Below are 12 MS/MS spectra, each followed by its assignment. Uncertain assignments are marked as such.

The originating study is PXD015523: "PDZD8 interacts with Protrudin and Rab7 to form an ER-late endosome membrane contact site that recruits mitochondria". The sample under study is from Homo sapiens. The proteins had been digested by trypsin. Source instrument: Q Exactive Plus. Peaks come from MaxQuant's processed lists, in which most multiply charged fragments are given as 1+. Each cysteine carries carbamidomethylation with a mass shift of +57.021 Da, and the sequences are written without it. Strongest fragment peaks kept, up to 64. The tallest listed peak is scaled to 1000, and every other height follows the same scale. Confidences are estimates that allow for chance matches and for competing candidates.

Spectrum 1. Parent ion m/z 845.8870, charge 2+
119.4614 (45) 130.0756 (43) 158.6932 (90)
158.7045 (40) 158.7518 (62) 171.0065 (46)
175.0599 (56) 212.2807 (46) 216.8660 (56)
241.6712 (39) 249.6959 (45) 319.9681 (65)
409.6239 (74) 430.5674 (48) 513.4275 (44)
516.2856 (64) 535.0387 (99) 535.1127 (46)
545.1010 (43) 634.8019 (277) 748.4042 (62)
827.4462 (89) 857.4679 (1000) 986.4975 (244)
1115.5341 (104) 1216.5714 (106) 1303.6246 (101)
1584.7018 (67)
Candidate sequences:
* NGDTSTEEPMLNVQR (strong, 90%)
Ion assignments: 516.2856 [y4]; 857.4679 [y7]; 986.4975 [y8]; 1115.5341 [y9]; 1216.5714 [y10]; 1303.6246 [y11]

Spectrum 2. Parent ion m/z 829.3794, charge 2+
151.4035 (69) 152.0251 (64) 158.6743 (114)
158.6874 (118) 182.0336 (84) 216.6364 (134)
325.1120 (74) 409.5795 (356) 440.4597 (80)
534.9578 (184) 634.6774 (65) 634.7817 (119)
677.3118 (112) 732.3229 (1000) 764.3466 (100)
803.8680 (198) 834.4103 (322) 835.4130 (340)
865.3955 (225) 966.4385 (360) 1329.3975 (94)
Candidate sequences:
* TTSSSDLTTSSSSSGPR (strong, 90%)
Ion assignments: 677.3118 [y7]; 764.3466 [y8]; 865.3955 [y9]; 966.4385 [y10]

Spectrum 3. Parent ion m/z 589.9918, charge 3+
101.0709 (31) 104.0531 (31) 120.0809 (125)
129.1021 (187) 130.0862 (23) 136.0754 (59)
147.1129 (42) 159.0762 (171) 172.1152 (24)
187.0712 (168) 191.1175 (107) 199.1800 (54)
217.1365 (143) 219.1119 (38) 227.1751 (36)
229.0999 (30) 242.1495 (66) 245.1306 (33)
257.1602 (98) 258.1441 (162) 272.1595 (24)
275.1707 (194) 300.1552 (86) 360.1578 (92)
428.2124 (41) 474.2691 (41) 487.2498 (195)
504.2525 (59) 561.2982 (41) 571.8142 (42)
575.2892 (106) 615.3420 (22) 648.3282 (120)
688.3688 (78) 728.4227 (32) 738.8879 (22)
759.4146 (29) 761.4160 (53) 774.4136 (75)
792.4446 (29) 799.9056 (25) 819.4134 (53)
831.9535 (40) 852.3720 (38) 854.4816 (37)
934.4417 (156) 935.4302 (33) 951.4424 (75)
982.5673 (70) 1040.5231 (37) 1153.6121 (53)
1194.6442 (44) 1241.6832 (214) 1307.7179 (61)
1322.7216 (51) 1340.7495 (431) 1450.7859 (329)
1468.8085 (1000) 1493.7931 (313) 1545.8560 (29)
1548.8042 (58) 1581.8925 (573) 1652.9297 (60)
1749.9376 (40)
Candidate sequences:
* DAIQVVREELKPDQK (very strong, 99%)
Ion assignments: 101.0709 [imm(Q)]; 129.1021 [y1-H2O]; 130.0862 [y1-NH3]; 147.1129 [y1]; 159.0762 [a2]; 187.0712 [b2]; 242.1495 [int. IQ]; 257.1602 [y2-H2O]; 258.1441 [y2-NH3]; 272.1595 [a3]; 275.1707 [y2]; 300.1552 [b3]; 428.2124 [b4]; 487.2498 [y4]; 571.8142 [y9²⁺]; 615.3420 [y5]; 728.4227 [y6]; 738.8879 [b13-NH3²⁺]; 1153.6121 [b10]; 1241.6832 [y10]; 1340.7495 [y11]; 1450.7859 [y12-H2O]; 1468.8085 [y12]; 1493.7931 [b13]; 1581.8925 [y13]; 1652.9297 [y14]

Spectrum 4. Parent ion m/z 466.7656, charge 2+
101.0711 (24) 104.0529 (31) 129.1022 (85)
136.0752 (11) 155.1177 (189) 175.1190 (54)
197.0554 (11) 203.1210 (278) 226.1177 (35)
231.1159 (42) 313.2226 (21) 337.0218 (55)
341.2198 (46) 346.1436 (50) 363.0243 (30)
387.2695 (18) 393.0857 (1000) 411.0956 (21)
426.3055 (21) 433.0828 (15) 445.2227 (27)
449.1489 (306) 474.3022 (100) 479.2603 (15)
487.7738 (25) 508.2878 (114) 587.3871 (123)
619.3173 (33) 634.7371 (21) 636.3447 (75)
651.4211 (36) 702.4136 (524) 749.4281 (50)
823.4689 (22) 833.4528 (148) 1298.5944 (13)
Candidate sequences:
* VMDLSIVR (very strong, 99%)
Ion assignments: 104.0529 [imm(M)]; 175.1190 [y1]; 203.1210 [a2]; 231.1159 [b2]; 346.1436 [b3]; 387.2695 [y3]; 474.3022 [y4]; 587.3871 [y5]; 702.4136 [y6]; 833.4528 [y7]

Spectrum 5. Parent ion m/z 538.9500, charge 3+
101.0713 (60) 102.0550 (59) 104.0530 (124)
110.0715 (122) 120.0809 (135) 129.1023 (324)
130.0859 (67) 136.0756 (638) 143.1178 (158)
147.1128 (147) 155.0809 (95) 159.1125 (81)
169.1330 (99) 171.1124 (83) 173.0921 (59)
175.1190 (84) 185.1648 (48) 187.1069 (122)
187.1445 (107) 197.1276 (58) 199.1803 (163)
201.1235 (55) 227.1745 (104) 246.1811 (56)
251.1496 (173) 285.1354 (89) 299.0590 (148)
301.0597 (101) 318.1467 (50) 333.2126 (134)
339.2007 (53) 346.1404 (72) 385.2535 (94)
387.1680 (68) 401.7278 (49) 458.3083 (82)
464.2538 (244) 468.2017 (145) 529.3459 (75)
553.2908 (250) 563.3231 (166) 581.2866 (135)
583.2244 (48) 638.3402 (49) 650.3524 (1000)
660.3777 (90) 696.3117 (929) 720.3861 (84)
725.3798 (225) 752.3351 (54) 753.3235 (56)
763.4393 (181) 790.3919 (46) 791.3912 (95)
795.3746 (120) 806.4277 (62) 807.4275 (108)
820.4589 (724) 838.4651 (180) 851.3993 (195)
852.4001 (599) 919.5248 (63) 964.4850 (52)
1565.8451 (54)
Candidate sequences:
* LHGCIDVGLSVMSVK (very strong, 99%)
Ion assignments: 104.0530 [imm(M)]; 110.0715 [imm(H)]; 129.1023 [y1-H2O]; 130.0859 [y1-NH3]; 143.1178 [int. GL-CO]; 147.1128 [y1]; 159.1125 [int. SV-CO]; 171.1124 [int. GL]; 187.1069 [int. SV]; 201.1235 [int. LS]; 246.1811 [y2]; 251.1496 [b2]; 318.1467 [int. SVM]; 333.2126 [y3]; 401.7278 [y8-H2O²⁺]; 464.2538 [y4]; 468.2017 [b4]; 553.2908 [a5]; 563.3231 [y5]; 581.2866 [b5]; 650.3524 [y6]; 696.3117 [b6]; 763.4393 [y7]; 795.3746 [b7]; 820.4589 [y8]; 852.4001 [b8]; 919.5248 [y9]

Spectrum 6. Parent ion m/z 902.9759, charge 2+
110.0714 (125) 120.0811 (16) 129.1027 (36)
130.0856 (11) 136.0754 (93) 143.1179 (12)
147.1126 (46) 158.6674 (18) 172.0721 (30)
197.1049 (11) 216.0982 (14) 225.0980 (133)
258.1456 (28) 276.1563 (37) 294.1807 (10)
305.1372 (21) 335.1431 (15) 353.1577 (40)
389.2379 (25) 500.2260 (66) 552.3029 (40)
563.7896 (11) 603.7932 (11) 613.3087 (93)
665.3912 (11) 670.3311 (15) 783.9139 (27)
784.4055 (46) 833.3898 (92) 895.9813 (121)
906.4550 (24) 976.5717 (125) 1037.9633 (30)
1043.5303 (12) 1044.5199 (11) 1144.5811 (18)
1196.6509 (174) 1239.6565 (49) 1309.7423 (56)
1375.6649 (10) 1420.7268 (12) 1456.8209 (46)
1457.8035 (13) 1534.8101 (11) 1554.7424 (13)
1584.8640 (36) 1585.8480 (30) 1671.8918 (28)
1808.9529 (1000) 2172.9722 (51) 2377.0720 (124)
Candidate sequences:
* GAQELDNVIKQGYLEK (strong, 90%)
Ion assignments: 129.1027 [y1-H2O]; 130.0856 [y1-NH3]; 136.0754 [imm(Y)]; 147.1126 [y1]; 258.1456 [y2-H2O]; 276.1563 [y2]; 389.2379 [y3]; 552.3029 [y4]; 1196.6509 [b11]

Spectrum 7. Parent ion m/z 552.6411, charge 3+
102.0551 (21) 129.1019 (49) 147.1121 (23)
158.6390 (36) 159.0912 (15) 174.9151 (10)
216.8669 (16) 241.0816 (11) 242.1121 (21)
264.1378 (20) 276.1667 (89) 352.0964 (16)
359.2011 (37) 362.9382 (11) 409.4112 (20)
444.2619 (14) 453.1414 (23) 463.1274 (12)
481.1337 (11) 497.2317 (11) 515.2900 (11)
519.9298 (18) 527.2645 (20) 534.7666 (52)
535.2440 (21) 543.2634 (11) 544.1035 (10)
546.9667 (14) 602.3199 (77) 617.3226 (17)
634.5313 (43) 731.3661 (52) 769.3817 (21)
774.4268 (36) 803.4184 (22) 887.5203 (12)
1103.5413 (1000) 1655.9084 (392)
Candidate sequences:
* QRNQLELELKQEK (strong, 90%)
Ion assignments: 102.0551 [imm(E)]; 129.1019 [y1-H2O]; 147.1121 [y1]; 264.1378 [b4²⁺]; 444.2619 [y7²⁺]; 515.2900 [y4-NH3]; 527.2645 [b4]; 546.9667 [parent-NH3³⁺]; 769.3817 [b6]; 774.4268 [y6]; 887.5203 [y7]; 1655.9084 [parent]

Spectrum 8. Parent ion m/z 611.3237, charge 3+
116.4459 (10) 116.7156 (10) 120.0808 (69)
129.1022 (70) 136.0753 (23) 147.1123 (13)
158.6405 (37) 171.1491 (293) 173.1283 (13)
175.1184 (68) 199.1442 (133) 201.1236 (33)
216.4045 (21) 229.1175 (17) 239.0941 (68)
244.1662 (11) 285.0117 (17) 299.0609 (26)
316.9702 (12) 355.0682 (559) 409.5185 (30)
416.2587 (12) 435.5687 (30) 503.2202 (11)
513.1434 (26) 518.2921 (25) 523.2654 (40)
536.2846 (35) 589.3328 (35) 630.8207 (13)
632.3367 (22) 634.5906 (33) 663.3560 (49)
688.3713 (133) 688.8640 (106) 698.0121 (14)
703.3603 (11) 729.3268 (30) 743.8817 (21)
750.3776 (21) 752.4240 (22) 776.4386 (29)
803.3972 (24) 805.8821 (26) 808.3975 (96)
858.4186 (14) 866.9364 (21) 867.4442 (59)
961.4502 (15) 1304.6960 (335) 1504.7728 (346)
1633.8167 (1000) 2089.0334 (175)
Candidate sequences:
* VVEEAPSIFLDAETRR (strong, 90%)
Ion assignments: 120.0808 [imm(F)]; 171.1491 [a2]; 173.1283 [int. SI-CO]; 175.1184 [y1]; 199.1442 [b2]; 201.1236 [int. SI]; 229.1175 [int. VE]; 688.3713 [y12²⁺]; 743.8817 [y13-H2O²⁺]; 808.3975 [y14-H2O²⁺]; 866.9364 [y15²⁺]; 1304.6960 [y11]; 1504.7728 [y13]; 1633.8167 [y14]

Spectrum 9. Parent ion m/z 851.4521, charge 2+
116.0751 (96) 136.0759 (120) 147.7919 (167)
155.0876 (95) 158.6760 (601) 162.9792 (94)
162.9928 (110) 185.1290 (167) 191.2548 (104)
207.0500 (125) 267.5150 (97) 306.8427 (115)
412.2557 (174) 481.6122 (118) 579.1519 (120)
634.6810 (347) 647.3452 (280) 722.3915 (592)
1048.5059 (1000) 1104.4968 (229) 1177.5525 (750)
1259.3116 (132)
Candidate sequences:
* IALNLEGCALSQGSLR (strong, 90%)
Ion assignments: 185.1290 [b2]; 412.2557 [b4]; 647.3452 [y6]; 1048.5059 [y10]; 1177.5525 [y11]

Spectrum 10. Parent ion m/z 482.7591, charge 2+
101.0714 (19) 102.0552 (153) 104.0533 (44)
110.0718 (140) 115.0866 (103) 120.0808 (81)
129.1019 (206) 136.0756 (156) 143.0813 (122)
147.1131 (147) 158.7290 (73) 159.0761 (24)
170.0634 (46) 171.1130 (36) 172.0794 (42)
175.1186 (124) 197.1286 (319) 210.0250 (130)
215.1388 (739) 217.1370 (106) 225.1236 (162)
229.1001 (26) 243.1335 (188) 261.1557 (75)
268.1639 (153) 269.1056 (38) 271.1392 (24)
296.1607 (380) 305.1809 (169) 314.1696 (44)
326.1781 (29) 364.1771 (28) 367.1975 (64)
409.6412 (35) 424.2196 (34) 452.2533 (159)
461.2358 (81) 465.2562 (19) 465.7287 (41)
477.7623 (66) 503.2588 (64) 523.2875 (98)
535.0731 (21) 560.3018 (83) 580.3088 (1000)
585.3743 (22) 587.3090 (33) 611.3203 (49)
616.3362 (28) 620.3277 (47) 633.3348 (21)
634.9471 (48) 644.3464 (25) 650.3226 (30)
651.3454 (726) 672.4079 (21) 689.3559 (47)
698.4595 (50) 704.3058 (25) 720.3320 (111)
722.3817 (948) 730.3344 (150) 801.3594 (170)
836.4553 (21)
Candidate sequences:
* ELAAGAFGTK (very strong, 99%)
Ion assignments: 102.0552 [a1]; 115.0866 [int. AA-CO]; 120.0808 [imm(F)]; 129.1019 [y1-H2O]; 143.0813 [int. AA]; 147.1131 [y1]; 159.0761 [int. GT]; 215.1388 [a2]; 225.1236 [b2-H2O]; 243.1335 [b2]; 271.1392 [int. AAGA]; 296.1607 [b3-H2O]; 305.1809 [y3]; 314.1696 [b3]; 326.1781 [y7²⁺]; 367.1975 [b4-H2O]; 424.2196 [b5-H2O]; 452.2533 [y4]; 523.2875 [y5]; 580.3088 [y6]; 633.3348 [y7-H2O]; 651.3454 [y7]; 722.3817 [y8]

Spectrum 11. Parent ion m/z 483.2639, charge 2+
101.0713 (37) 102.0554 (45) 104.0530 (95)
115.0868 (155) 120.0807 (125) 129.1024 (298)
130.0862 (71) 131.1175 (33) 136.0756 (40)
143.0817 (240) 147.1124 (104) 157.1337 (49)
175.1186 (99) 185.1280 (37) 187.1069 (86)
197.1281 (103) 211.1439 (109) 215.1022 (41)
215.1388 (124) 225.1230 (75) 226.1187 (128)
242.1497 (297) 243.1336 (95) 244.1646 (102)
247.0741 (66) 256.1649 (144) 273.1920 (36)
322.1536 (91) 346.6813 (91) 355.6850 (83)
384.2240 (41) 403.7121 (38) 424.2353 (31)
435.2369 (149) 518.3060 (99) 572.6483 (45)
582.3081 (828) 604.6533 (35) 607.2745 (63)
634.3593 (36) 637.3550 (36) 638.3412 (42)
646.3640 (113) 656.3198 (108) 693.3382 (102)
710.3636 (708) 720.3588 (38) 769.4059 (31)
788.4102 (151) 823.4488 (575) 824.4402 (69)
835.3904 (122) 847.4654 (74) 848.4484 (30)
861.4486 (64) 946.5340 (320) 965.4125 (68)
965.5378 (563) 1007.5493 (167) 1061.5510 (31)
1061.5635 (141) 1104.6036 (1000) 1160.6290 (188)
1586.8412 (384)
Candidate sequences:
* AALQFLM[Oxidation]R (very strong, 99%)
Ion assignments: 101.0713 [imm(Q)]; 104.0530 [imm(M)]; 115.0868 [a2]; 120.0807 [imm(F)]; 143.0817 [b2]; 175.1186 [y1]; 256.1649 [b3]; 322.1536 [y2]; 355.6850 [y5²⁺]; 384.2240 [b4]; 403.7121 [y6-NH3²⁺]; 435.2369 [y3]; 518.3060 [y4-CH4SO]; 582.3081 [y4]; 646.3640 [y5-CH4SO]; 693.3382 [y5-NH3]; 710.3636 [y5]; 823.4488 [y6]

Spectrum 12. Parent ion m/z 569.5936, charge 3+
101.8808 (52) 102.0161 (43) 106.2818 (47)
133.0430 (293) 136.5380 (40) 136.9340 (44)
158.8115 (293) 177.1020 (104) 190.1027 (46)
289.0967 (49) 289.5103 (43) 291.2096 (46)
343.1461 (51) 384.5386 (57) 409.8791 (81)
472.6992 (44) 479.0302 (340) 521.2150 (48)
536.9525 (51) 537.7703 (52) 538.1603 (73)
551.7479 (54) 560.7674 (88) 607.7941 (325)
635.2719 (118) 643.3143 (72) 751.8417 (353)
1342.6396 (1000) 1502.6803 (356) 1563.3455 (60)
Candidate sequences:
* GFCGAGGSSSRPSAGSHK (weak, 60%)
Ion assignments: 133.0430 [imm(C(cam))]; 177.1020 [a2]; 289.0967 [int. CGA]; 607.7941 [y13²⁺]; 643.3143 [y14²⁺]; 751.8417 [y16²⁺]; 1342.6396 [y15]; 1502.6803 [y16]